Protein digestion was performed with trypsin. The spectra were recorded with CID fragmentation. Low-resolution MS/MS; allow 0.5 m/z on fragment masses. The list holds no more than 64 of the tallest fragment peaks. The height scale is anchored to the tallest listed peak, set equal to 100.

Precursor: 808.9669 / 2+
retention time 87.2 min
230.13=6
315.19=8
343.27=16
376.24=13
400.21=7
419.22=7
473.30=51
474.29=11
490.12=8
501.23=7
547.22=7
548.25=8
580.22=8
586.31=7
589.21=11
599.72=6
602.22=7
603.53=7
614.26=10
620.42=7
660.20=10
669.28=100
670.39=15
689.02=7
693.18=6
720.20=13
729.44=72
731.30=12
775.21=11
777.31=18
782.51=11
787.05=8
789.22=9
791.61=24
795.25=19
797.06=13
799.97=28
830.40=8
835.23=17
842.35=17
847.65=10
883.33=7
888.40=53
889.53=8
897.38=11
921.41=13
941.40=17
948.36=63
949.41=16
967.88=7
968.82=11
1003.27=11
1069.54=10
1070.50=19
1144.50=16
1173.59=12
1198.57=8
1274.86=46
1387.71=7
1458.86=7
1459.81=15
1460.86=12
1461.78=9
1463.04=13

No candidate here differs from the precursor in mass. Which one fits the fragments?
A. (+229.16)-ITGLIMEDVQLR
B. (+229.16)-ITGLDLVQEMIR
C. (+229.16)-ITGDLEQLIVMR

B
b and y ions that find a matching peak: 6 for A, 15 for B and 6 for C.

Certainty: very high
Peak labels: y3 = 419.22 | y4 = 548.25 | y6 = 775.21 | y7 = 888.40 | y8 = 1003.27 | y10 = 1173.59 | y11 = 1274.86 | b1 = 343.27 | b3 = 501.23 | b4 = 614.26 | b5 = 729.44 | b6 = 842.35 | b7 = 941.40 | b8 = 1069.54 | b9 = 1198.57 | a1 = 315.19 | a3 = 473.30 | a4 = 586.31 | p-H2O 2+ = 799.97 | y7 isotope = 889.53